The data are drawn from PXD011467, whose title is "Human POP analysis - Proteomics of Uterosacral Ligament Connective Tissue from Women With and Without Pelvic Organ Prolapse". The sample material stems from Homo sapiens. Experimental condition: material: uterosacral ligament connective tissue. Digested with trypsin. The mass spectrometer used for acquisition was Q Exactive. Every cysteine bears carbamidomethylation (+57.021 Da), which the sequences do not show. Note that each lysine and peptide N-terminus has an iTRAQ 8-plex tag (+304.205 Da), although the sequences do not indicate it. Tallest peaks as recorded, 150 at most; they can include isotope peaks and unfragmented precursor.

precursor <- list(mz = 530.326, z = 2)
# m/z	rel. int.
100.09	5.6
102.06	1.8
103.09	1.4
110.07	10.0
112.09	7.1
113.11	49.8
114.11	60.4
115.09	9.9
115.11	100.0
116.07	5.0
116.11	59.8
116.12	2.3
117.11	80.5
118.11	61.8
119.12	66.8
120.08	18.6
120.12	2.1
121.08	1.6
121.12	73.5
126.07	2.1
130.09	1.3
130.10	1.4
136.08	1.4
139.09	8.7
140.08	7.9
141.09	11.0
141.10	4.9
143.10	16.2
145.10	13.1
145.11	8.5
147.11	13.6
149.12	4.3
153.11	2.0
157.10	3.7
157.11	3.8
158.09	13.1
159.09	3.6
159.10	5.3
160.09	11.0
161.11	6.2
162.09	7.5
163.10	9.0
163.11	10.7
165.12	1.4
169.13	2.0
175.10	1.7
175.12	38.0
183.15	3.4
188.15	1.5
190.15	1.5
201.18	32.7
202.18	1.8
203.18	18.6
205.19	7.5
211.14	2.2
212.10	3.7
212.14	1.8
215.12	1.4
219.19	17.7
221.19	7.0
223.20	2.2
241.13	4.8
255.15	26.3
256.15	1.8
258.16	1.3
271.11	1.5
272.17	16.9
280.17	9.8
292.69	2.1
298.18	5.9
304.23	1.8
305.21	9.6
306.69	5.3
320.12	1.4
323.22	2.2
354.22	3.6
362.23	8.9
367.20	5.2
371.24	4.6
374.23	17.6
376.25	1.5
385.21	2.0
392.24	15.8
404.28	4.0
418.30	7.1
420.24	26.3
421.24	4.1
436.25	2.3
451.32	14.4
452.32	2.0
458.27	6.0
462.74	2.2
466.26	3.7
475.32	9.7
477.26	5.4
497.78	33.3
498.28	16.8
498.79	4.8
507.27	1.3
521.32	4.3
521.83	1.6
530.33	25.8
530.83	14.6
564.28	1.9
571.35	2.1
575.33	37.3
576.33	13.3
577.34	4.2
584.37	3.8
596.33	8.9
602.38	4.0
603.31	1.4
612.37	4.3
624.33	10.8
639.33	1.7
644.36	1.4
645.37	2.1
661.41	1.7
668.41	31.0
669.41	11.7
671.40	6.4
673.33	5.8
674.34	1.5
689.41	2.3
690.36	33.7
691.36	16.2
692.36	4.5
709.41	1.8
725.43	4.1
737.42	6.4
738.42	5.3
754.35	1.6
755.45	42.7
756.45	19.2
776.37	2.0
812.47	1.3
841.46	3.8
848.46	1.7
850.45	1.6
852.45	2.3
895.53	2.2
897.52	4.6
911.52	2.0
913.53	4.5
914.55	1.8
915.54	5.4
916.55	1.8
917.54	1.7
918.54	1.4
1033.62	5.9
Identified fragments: y1 175.12; y2 272.17; y3 371.24; y4 458.27; y5 571.35; y6 668.41; b1 392.24; b3 602.38; b4 689.41; y1-H2O 157.11; y1-NH3 158.09; y2-NH3 255.15; y3-NH3 354.22; b3-H2O 584.37; b4-H2O 671.40; a4 661.41; precursor-H2O^2+ 521.32; precursor^2+ 530.33; int PLS-H2O 280.17; int PLS 298.18; imm(R-NH3) 112.09; tag reporter 113.11; tag reporter 114.11; tag reporter 115.11; tag reporter 116.11; tag reporter 116.12; tag reporter 117.11; tag reporter 118.11; tag reporter 119.12; tag reporter 120.12; tag reporter 121.12; y2-NH3 isotope 256.15; precursor^2+ isotope 530.83; y6 isotope 669.41
Match: SPLSVPR (99%)
PTMs: only the fixed ones | Matched intensity: 51% | Residues whose order the peaks leave open: none